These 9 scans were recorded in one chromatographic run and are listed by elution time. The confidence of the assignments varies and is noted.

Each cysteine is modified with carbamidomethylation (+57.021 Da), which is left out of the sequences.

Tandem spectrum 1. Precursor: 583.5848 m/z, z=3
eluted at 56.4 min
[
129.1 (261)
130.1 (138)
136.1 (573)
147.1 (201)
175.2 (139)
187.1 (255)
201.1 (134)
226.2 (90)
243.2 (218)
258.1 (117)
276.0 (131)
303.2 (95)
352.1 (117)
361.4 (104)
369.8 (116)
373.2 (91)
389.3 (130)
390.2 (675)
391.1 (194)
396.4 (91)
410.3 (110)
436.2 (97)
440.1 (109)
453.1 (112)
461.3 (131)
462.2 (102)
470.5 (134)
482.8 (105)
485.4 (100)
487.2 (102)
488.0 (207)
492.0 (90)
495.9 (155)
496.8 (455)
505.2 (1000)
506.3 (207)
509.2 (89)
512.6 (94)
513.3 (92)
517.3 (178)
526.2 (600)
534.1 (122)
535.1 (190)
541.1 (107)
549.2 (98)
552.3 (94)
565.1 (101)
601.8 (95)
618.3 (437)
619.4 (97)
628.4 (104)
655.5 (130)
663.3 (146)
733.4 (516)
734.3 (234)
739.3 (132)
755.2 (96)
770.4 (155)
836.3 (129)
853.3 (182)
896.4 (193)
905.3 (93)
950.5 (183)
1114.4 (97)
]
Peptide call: KNS[Phospho]SNQNYDIDSGAR - toss-up; or KNSS[Phospho]NQNYDIDSGAR - long shot
The peaks do not settle the modification site.
Protein's organism: Saccharomyces cerevisiae; Observed mass: 1747.733 Da
Peak labels (best match): 136.1 immonium Y | 175.2 y1 | 226.2 b2-NH3 | 243.2 b2 | 303.2 y3 | 373.2 y4-NH3 | 390.2 y4 | 391.1 y4 iso1 | 410.3 b3 | 496.8 y9-H2O^2+ | 505.2 y5 | 506.3 y5 iso1 | 513.3 b5-H3PO4 | 517.3 b9-H3PO4^2+ | 618.3 y6 | 619.4 y6 iso1 | 733.4 y7 | 734.3 y7 iso1 | 739.3 b6 | 853.3 b7 | 896.4 y8

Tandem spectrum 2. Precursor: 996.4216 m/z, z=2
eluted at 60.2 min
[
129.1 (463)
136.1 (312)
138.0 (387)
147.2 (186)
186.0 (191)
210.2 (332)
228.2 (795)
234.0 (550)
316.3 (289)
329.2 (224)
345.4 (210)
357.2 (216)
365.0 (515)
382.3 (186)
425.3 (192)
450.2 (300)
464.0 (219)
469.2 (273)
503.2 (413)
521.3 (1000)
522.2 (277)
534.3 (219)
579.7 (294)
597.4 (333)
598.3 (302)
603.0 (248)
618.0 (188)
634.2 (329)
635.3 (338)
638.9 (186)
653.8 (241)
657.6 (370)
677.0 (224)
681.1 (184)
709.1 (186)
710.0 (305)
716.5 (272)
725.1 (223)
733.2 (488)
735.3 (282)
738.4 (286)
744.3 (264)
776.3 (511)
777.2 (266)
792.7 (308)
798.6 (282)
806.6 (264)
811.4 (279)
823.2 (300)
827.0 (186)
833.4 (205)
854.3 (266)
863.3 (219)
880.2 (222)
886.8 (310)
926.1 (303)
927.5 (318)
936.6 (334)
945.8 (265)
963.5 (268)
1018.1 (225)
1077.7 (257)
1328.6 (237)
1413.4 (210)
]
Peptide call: SSAES[Phospho]SNATNNNTLGTESK - toss-up; or SSAESS[Phospho]NATNNNTLGTESK - long shot; or SSAESSNAT[Phospho]NNNTLGTESK - long shot
The peaks do not settle the modification site.
Protein's organism: Saccharomyces cerevisiae; Observed mass: 1990.829 Da
Peak labels (best match): 129.1 y1-H2O | 147.2 y1 | 234.0 y2 | 357.2 b4-H2O | 464.0 y4 | 521.3 y5 | 522.2 y5 iso1 | 634.2 y6 | 725.1 b7-H2O | 735.3 y7 | 963.5 y9 | 1077.7 y10

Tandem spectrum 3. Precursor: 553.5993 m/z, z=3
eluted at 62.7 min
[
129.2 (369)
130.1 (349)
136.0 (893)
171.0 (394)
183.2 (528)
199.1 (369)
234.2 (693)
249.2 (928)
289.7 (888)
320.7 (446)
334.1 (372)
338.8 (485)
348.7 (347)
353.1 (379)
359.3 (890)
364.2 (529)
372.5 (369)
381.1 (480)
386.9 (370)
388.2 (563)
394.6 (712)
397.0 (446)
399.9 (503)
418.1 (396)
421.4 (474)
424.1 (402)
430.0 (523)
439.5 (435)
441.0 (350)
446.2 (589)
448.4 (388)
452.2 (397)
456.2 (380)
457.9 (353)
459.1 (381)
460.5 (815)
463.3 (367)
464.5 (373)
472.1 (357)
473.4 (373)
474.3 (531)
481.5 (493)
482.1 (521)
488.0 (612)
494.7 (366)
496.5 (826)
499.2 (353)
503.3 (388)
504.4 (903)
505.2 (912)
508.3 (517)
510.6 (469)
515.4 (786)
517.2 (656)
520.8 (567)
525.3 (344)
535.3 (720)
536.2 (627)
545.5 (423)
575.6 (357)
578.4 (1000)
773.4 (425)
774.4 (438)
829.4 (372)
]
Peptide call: RSHS[Phospho]QPIFTQYSK - very likely; or RS[Phospho]HSQPIFTQYSK - long shot
The peaks do not settle the modification site.
PTMs: phosphorylation on S4; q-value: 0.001; Protein's organism: Saccharomyces cerevisiae; Observed mass: 1657.776 Da
Peak labels (best match): 129.2 a1 or y1-H2O | 136.0 immonium Y | 234.2 y2 | 353.1 a3 | 381.1 b3 | 397.0 y3 | 517.2 b8^2+ | 525.3 y4 | 773.4 y6 or b6

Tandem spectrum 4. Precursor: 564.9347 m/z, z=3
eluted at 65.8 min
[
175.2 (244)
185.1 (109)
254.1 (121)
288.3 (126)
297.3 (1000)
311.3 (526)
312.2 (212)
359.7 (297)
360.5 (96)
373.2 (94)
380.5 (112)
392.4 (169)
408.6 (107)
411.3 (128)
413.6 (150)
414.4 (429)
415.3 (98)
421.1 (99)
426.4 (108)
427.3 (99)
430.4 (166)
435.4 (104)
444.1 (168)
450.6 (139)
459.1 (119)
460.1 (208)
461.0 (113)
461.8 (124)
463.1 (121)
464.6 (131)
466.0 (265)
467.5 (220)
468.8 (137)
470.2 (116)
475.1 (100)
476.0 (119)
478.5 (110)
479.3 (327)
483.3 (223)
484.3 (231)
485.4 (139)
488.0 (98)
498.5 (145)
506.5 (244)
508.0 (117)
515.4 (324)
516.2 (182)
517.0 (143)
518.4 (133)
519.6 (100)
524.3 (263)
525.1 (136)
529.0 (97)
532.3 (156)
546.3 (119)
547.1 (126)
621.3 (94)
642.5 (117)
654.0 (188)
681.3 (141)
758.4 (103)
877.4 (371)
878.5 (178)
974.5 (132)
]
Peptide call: NRS[Phospho]PSPPPVYDAQGK - toss-up; or NRSPS[Phospho]PPPVYDAQGK - long shot
The peaks do not settle the modification site.
Protein's organism: Saccharomyces cerevisiae; Observed mass: 1691.782 Da
Peak labels (best match): 254.1 b2-NH3 | 311.3 b6-H3PO4^2+ | 359.7 b7-H3PO4^2+ | 408.6 b7^2+ or b8-H3PO4^2+ | 488.0 y9^2+ | 518.4 y5 | 524.3 b5-H3PO4 | 532.3 parent-H3PO4^3+ | 621.3 b6-H3PO4 | 681.3 y6 | 877.4 y8 | 878.5 y8 iso1 | 974.5 y9

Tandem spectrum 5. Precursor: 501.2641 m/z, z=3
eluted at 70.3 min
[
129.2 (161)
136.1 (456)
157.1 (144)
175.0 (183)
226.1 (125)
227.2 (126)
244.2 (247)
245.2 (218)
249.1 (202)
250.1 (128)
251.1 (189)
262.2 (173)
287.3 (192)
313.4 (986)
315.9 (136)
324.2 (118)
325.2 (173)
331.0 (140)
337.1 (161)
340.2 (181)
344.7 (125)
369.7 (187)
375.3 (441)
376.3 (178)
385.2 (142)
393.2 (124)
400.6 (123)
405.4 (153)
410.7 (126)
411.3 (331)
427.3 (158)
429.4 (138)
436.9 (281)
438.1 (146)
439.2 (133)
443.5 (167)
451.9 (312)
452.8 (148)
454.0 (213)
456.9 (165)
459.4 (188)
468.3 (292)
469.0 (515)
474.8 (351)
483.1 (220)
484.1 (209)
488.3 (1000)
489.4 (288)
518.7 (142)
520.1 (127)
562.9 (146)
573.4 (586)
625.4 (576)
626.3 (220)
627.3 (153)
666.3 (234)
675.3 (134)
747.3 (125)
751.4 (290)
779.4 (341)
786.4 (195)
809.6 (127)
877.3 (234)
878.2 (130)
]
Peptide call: RNS[Phospho]APSAIHIISR - toss-up; or RNSAPS[Phospho]AIHIISR - toss-up
The peaks do not settle the modification site.
Protein's organism: Saccharomyces cerevisiae; Observed mass: 1500.770 Da
Peak labels (best match): 129.2 a1 | 136.1 b2^2+ | 175.0 y1 | 262.2 y2 | 313.4 y5^2+ | 340.2 b3-H3PO4 | 375.3 y3 | 405.4 y7^2+ | 411.3 b4-H3PO4 or y11^3+ | 469.0 parent-H3PO4^3+ | 488.3 y4 | 489.4 y4 iso1 | 625.4 y5 | 626.3 y5 iso1 | 779.4 b8-H3PO4 | 809.6 y7 | 877.3 b8 | 878.2 b8 iso1

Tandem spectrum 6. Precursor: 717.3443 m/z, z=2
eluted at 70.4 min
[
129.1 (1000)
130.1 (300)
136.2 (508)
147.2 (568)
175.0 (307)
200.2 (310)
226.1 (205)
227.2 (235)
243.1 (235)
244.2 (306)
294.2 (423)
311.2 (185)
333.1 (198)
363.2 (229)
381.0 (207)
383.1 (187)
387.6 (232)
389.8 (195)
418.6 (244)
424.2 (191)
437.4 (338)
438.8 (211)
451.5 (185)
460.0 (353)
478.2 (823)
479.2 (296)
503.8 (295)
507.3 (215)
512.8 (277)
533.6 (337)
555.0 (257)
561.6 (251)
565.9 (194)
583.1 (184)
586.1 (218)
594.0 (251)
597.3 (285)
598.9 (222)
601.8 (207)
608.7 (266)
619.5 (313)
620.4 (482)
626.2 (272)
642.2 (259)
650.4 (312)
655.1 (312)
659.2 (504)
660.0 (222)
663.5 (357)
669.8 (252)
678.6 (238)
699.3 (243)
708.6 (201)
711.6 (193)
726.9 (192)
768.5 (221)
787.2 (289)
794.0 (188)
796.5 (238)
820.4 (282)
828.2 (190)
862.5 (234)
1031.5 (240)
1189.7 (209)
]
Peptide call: KAS[Phospho]SSTSNLPSFK - long shot; or KASS[Phospho]STSNLPSFK - long shot; or KASSS[Phospho]TSNLPSFK - long shot; or KASSSTS[Phospho]NLPSFK - long shot
The peaks do not settle the modification site.
Protein's organism: Saccharomyces cerevisiae; Observed mass: 1432.674 Da
Peak labels (best match): 129.1 y1-H2O | 147.2 y1 | 200.2 b2 | 294.2 y2 | 363.2 y3-H2O | 381.0 y3 | 478.2 y4 | 479.2 y4 iso1 | 642.2 b6 | 708.6 parent-H2O^2+ | 1189.7 b12-H3PO4

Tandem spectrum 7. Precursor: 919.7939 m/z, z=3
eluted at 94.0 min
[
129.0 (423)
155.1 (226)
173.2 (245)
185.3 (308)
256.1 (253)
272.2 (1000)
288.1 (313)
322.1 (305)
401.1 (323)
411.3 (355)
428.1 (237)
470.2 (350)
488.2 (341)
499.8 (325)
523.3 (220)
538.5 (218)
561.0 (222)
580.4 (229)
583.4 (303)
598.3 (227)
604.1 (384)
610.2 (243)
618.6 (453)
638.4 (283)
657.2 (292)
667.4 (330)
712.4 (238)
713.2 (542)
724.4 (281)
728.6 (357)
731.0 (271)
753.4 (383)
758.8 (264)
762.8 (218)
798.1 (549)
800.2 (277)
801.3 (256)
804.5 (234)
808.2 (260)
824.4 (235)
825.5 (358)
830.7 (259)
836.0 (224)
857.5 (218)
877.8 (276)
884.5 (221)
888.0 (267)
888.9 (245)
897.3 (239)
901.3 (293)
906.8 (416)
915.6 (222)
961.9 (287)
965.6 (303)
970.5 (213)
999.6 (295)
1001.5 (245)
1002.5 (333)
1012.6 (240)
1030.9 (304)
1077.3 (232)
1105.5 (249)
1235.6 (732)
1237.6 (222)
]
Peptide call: SLSEAITKPTPVSLPHSNSDGISS[Phospho]PR - likely; or SLSEAITKPTPVSLPHSNSDGIS[Phospho]SPR - long shot
The peaks do not settle the modification site.
Protein's organism: Saccharomyces cerevisiae; Observed mass: 2756.360 Da
Peak labels (best match): 173.2 a2 | 272.2 y2 | 288.1 b3 | 428.1 y4-H3PO4 | 470.2 b5-H2O | 488.2 b5 | 598.3 y6-H3PO4 | 667.4 y12^2+ | 713.2 b14^2+ | 800.2 y8-H3PO4 | 824.4 y23^3+ | 1001.5 y10-H3PO4 | 1012.6 y9 | 1235.6 y23^2+ or y12-H3PO4

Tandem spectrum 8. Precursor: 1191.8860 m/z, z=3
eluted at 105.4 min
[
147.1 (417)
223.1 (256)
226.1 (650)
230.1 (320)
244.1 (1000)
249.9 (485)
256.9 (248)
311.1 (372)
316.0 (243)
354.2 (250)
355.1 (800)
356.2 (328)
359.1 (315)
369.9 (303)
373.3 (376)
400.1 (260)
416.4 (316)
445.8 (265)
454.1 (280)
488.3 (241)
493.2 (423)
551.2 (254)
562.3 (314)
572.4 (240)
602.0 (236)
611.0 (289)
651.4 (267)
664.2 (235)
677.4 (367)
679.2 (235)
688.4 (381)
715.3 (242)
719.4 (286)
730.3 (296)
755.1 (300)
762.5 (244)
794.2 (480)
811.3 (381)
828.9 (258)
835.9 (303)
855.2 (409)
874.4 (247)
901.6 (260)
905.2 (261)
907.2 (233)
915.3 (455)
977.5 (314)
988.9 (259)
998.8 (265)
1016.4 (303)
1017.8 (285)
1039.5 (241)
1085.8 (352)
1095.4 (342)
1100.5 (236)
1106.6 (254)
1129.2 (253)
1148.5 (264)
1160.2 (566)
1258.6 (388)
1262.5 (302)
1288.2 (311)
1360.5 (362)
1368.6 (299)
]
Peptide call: IIEHS[Phospho]DVENENVKDNEELQEIDNVSLDEPK - near certain
PTMs: phosphorylation on S5; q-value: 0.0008; Protein's organism: Saccharomyces cerevisiae; Observed mass: 3572.636 Da
Peak labels: 147.1 y1 | 226.1 y2-H2O | 244.1 y2 | 373.3 y3 | 488.3 y4 | 493.2 b4 | 562.3 b5-H3PO4 | 677.4 b6-H3PO4 | 688.4 y6 | 730.3 b12^2+ or b18^3+ | 874.4 b7 | 901.6 y8 | 988.9 b17-H3PO4^2+ | 1016.4 y9 | 1148.5 b10-H3PO4 | 1258.6 y11 | 1262.5 b11-H3PO4 | 1288.2 b22-H3PO4^2+ | 1360.5 b11 | 1368.6 y12-H2O

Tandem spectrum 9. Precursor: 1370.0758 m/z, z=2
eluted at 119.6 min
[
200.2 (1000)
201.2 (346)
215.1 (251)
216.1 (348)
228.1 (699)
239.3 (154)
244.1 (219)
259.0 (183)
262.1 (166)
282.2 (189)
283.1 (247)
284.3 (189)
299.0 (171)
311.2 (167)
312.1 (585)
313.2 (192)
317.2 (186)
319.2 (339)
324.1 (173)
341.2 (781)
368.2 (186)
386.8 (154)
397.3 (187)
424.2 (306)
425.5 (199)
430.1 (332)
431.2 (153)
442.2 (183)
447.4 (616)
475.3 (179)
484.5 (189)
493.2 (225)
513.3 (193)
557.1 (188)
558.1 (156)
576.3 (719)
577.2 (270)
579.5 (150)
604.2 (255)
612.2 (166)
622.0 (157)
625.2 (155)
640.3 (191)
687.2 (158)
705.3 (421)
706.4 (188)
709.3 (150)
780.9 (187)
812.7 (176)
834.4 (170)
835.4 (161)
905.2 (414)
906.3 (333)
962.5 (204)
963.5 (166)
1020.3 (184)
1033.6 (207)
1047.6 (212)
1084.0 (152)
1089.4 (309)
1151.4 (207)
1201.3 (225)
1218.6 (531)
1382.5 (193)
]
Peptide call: NLLTNTPVDYEYES[Phospho]DAEEEQGDK - likely; or NLLTNT[Phospho]PVDYEYESDAEEEQGDK - long shot
The peaks do not settle the modification site.
Protein's organism: Saccharomyces cerevisiae; Observed mass: 2738.137 Da
Peak labels (best match): 200.2 a2 | 228.1 b2 | 244.1 y2-H2O | 262.1 y2 | 319.2 y3 | 324.1 b3-NH3 | 341.2 b3 | 424.2 b4-H2O | 442.2 b4 | 447.4 y4 | 576.3 y5 | 577.2 y5 iso1 | 640.3 b6-NH3 | 705.3 y6 | 706.4 y6 iso1 | 834.4 y7 | 905.2 y8 | 1020.3 y9 | 1089.4 y10-H3PO4 | 1218.6 y11-H3PO4

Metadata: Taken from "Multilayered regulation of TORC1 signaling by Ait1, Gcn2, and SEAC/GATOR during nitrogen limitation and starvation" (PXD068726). Origin (species): Saccharomyces cerevisiae. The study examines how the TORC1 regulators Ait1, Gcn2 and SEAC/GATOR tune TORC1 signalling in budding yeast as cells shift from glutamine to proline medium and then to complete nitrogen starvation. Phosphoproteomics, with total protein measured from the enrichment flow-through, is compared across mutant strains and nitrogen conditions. Proteins were proteolysed with trypsin. Note that the instrument was Orbitrap Fusion Lumos. Fragment tolerance: 0.5 m/z.